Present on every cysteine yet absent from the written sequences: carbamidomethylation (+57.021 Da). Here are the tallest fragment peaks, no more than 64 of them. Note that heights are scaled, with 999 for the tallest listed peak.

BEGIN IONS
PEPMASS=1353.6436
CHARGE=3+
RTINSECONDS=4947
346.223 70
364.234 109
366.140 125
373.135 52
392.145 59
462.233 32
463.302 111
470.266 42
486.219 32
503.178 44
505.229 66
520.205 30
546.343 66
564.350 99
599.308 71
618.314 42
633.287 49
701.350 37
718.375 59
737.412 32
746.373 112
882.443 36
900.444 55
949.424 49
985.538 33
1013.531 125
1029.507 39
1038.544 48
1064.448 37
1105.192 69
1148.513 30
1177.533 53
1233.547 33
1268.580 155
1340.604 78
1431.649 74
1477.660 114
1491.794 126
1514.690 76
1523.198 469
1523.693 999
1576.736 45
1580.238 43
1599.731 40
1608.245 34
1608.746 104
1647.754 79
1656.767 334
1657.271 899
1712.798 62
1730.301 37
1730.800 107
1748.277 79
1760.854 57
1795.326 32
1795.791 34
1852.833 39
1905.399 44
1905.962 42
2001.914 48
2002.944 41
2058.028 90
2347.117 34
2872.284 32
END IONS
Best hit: LLQDEFPGIPSPLDAAVECHRGECQ[Deamidated]AEGVLFFQGDR [outside chance, 35%]
Ions assigned: 373.135 (int QDE); 392.145 (int DEF); 470.266 (b4); 486.219 (int LQDE); 520.205 (int QDEF); 599.308 (b5); 718.375 (a6); 746.373 (b6); 882.443 (y7); 900.444 (b8); 985.538 (a9); 1013.531 (b9); 1038.544 (y9); 1148.513 (y19++); 1233.547 (y21++); 1431.649 (y25++); 1514.690 (y27-H2O++); 1523.693 (y27++); 1580.238 (y28++); 1599.731 (y29-H2O++); 1608.746 (y29++); 1657.271 (y30++); 1730.800 (y31++); 1795.326 (y32++); 1852.833 (y33++)

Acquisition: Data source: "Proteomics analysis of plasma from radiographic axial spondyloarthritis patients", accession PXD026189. Sample source (organism): Homo sapiens. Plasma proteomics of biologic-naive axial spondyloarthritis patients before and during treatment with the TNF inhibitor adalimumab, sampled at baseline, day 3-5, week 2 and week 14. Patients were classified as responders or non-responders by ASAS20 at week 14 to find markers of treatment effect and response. Sample conditions: material: depleted plasma; treatment: adalimumab; clinical group: axial spondyloarthritis, responder. Digestion enzyme: trypsin. Instrument of acquisition: Q Exactive HF.